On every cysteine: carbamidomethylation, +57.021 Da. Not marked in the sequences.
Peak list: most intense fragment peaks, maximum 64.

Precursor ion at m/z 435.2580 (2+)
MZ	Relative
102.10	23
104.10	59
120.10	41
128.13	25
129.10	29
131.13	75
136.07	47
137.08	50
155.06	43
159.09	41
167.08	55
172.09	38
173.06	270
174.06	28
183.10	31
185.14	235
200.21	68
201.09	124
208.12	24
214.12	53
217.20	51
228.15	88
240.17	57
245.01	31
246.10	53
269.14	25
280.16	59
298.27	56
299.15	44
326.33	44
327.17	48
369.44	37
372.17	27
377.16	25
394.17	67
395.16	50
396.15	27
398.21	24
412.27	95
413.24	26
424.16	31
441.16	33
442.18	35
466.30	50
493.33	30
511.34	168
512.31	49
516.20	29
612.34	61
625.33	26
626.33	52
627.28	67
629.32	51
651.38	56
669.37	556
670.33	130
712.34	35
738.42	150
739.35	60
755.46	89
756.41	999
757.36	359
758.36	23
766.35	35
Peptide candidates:
#1 ISGTVNIR[Label:13C(6)15N(4)] - confident, 99%
Calculated mass: 868.5006 Da
Mass error: +1.0 ppm
Backbone bonds with an ion: 7 of 7
From protein: Threonine--tRNA ligase 1, cytoplasmic (TARS1, P26639)
Position in protein: 682-689
Residues the ladder does not order: none
What each peak is:
  167.08 y1-H2O
  173.06 a2
  183.10 b2-H2O
  185.14 y1
  201.09 b2
  240.17 b3-H2O
  280.16 y2-H2O
  298.27 y2
  412.27 y3
  413.24 y3 13C
  511.34 y4
  512.31 y4 13C
  612.34 y5
  651.38 y6-H2O
  669.37 y6
  670.33 y6 13C
  738.42 y7-H2O
  756.41 y7
  757.36 y7 13C

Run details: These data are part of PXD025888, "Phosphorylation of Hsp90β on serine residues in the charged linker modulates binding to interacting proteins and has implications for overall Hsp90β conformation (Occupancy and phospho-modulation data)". Organism: Homo sapiens. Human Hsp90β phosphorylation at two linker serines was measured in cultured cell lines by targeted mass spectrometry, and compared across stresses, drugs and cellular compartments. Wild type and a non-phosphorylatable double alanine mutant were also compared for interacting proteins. For these measurements the instrument was Orbitrap Fusion. Fragment masses are of low resolution, good to about 0.5 m/z.